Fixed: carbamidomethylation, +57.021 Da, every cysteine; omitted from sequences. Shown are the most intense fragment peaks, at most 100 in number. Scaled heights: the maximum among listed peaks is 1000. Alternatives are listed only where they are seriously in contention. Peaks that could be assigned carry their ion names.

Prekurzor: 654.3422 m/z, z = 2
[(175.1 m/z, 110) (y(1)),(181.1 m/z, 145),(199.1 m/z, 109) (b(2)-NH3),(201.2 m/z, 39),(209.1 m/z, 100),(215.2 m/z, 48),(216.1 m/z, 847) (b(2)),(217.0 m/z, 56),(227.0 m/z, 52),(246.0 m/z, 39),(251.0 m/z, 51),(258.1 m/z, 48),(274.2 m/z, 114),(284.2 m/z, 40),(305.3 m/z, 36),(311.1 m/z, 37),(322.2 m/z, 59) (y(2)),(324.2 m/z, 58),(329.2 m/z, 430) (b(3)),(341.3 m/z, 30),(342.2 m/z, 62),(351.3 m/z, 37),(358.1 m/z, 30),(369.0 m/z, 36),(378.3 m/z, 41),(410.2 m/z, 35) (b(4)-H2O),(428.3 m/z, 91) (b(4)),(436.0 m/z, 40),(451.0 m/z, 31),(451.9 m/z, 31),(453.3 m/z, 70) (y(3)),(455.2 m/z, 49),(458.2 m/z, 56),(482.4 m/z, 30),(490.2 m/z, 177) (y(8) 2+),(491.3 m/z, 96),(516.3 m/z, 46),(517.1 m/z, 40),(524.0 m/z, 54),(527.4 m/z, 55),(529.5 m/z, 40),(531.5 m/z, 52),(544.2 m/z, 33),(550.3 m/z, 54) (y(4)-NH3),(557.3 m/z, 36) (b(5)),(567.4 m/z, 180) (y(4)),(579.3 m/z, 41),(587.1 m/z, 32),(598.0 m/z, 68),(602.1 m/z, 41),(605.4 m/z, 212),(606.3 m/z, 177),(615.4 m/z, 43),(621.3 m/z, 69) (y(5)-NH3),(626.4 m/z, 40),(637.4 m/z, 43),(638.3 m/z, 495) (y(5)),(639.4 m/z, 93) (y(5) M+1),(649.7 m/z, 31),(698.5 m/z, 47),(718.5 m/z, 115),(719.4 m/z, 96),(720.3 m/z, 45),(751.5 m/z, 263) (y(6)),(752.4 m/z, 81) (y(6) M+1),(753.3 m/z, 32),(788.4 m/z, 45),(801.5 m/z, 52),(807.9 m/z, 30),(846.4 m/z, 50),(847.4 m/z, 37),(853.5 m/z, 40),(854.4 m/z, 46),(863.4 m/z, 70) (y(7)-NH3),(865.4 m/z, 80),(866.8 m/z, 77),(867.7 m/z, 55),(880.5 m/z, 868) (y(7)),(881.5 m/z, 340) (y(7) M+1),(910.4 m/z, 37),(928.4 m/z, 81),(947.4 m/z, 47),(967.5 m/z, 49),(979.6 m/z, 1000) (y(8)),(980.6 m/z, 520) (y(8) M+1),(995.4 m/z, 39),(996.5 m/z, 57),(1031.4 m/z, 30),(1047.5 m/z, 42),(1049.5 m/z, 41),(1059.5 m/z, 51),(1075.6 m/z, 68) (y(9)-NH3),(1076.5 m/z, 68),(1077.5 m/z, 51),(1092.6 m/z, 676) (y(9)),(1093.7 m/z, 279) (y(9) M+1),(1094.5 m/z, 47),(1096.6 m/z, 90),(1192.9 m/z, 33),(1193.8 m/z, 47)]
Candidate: SQIVEIANMFR (99%)
Modified residues: none
Calculated mass: 1306.6704 Da
Precursor error: -0.4 ppm
Explained intensity: 63%
Backbone bonds with an ion: 9 of 10
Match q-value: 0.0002
Precursor neutral mass: 1306.670 Da

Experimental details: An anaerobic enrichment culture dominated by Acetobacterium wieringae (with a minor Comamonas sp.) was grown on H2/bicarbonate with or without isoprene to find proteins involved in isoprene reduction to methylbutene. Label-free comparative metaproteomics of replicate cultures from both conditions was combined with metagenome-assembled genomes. Recorded for this sample: organism: enrichment culture (Acetobacterium wieringae and Comamonas sp.); material: cells; medium: H2/bicarbonate minimal medium; treatment: isoprene; time: 10 days. Digestion: trypsin. MS instrument: Orbitrap Fusion Lumos | fragmentation: HCD. Fragment masses are of low resolution, good to about 0.5 m/z.